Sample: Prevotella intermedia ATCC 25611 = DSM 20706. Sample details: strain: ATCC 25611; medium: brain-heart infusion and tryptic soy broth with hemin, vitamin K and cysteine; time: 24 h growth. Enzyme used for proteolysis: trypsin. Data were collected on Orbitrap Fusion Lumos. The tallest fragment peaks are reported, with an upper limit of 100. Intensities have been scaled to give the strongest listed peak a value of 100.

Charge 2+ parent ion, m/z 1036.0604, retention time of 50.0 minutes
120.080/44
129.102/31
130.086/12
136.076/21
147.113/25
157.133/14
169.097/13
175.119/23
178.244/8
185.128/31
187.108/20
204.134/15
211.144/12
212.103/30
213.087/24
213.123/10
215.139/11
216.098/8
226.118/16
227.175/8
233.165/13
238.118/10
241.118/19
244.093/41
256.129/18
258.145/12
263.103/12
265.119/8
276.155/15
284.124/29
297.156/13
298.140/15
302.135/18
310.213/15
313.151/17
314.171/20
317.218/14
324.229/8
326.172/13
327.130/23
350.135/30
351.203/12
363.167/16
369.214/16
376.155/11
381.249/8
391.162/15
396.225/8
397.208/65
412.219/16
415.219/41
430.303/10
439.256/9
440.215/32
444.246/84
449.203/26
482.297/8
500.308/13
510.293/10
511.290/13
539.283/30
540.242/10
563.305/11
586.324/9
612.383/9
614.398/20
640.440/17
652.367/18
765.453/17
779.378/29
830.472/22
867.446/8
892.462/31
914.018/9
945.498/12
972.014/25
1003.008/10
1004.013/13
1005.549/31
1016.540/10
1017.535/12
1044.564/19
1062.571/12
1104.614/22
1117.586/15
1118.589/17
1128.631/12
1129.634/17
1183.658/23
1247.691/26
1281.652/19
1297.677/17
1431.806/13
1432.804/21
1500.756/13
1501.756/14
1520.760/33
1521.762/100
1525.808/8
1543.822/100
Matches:
#1 IAETIPDNIVILSETSVEK	0.99
Formula: C91H155N21O33
Calculated mass: 2070.1096 Da
Precursor mass error: -1.6 ppm
Explained intensity: 38%
Cleavages seen: 11 of 18
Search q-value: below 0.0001
From protein: DNA repair protein RadA (radA, A0A2M8TKR9)
Protein's organism: Prevotella intermedia
Precursor neutral mass: 2070.106 Da
Residues the ladder does not order: I1-A2, P6-I9, S13-E14, T15-V17
Assigned peaks: y1-18 = 129.102; y1-17 = 130.086; y1 = 147.113; a2 = 157.133; b2 = 185.128; y2-18 = 258.145; y2 = 276.155; AET-18 internal = 284.124; AET internal = 302.135; b3 = 314.171; IPD internal = 326.172; PDN internal = 327.130; b4-18 = 397.208; b4 = 415.219; IPDN internal = 440.215; y4-18 = 444.246; b5-18 = 510.293; PDNIV internal = 539.283; y5 = 563.305; PDNIVI internal = 652.367; y7 = 779.378; y8 = 892.462; y9 = 1005.549; y10 = 1104.614; y14-18 = 1525.808; y14 = 1543.822